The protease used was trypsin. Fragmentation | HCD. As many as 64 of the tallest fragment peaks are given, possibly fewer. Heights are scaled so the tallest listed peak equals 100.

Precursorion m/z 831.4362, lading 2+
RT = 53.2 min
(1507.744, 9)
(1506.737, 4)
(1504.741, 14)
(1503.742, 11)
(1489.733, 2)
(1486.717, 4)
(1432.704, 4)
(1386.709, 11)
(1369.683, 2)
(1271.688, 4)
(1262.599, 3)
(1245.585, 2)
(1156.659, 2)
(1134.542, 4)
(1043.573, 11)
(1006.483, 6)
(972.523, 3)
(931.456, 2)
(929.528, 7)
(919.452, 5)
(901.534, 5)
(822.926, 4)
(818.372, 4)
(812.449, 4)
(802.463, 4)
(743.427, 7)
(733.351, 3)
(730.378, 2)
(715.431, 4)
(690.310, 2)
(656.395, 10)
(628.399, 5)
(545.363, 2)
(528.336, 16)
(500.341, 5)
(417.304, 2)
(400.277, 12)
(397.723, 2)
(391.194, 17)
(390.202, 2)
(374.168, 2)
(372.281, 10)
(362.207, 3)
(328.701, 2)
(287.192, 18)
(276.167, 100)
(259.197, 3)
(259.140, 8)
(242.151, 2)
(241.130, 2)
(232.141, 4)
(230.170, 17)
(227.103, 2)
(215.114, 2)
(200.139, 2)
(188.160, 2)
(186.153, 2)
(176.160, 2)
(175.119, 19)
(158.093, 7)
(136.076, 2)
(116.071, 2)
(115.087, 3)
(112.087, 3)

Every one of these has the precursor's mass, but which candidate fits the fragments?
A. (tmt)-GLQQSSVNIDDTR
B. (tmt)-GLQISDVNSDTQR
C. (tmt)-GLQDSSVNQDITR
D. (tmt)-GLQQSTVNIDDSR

(tmt)-GLQQSSVNIDDTR, labeled A. Count of matched b and y ions: 18 for A, 6 for B, 8 for C and 10 for D.

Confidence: near certain
Labelled peaks: imm. R-NH3 at 112.087, y_1-NH3 at 158.093, y_1 at 175.119, whole tag at 230.170, internal LQ at 242.151, y_2-NH3 at 259.140, a_1 at 259.197, y_2 at 276.167, b_1 at 287.192, a_2 at 372.281, y_3-NH3 at 374.168, y_3 at 391.194, b_2 at 400.277, a_3 at 500.341, b_3 at 528.336, a_4 at 628.399, b_4 at 656.395, a_5 at 715.431, y_6 at 733.351, b_5 at 743.427, b_6-H2O at 812.449, prec-NH3(2+) at 822.926, a_7 at 901.534, y_8 at 919.452, b_7 at 929.528, y_9 at 1006.483, b_8 at 1043.573, y_10 at 1134.542, b_9 at 1156.659, y_11-NH3 at 1245.585, y_11 at 1262.599, b_10 at 1271.688, b_11-NH3 at 1369.683, b_11 at 1386.709